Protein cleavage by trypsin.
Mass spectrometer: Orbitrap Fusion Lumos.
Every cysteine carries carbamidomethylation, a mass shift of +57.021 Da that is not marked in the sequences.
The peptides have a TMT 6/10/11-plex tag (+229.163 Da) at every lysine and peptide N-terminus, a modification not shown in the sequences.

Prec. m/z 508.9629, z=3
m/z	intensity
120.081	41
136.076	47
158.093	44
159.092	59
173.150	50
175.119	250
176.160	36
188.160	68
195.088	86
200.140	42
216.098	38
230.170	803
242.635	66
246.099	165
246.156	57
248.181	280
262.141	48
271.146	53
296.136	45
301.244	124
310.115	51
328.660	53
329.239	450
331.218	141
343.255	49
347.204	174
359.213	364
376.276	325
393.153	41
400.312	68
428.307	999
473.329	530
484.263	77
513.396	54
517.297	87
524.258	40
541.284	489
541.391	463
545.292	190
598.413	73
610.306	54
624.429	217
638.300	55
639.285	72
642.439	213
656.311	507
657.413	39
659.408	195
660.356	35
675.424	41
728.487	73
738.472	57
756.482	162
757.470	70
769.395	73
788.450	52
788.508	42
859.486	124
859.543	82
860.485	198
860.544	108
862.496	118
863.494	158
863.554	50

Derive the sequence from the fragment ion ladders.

From precursor m/z 508.9629 and charge 3+, the neutral mass comes to 1523.867 Da.

For the y series, read from the C-terminus and start from water plus a proton (19.018):
y1 175.119: +156.101 = R
y2 246.156: +71.037 = A
y3 347.204: +101.048 = T
y4 484.263: +137.059 = H
y5 541.284: +57.021 = G
y6 656.311: +115.027 = a mass that would fit D
y7 769.395: +113.084 = L/I
Spacing between the final y ion and MH+: 755.48 = residues not identified by this step

b ladder, starting at 1.007 for a proton, read from the N-terminus:
b1 329.239: +328.232 = V with the terminal +229.16
b2 428.307: +99.068 = V
b3 541.391: +113.084 = L/I
b4 642.439: +101.048 = T
b5 756.482: +114.043 = N

From these steps alone: VVLTNL[115.027]GHTAR. L stands for leucine or isoleucine, which have the same mass.

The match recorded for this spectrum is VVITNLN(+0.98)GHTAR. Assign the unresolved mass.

The gap of 115.027 is N(+0.98), calculated 115.027.
Its calculated mass is 1523.862 Da, and the precursor gives 1523.867.

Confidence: high, 99%
Peaks accounted for:
  175.119 y1
  246.156 y2
  347.204 y3
  484.263 y4
  242.635 y4++
  541.284 y5
  271.146 y5++
  656.311 y6
  328.660 y6++
  769.395 y7
  329.239 b1
  428.307 b2
  541.391 b3
  642.439 b4
  756.482 b5
  158.093 y1-NH3
  524.258 y5-NH3
  262.141 y5-H2O++
  638.300 y6-H2O
  639.285 y6-NH3
  624.429 b4-H2O
  738.472 b5-H2O
  301.244 a1
  400.312 a2
  513.396 a3
  728.487 a5
  195.088 internal GH
  216.098 internal TN
  296.136 internal GHT
  310.115 internal N(+0.98)GH
  230.170 tag ion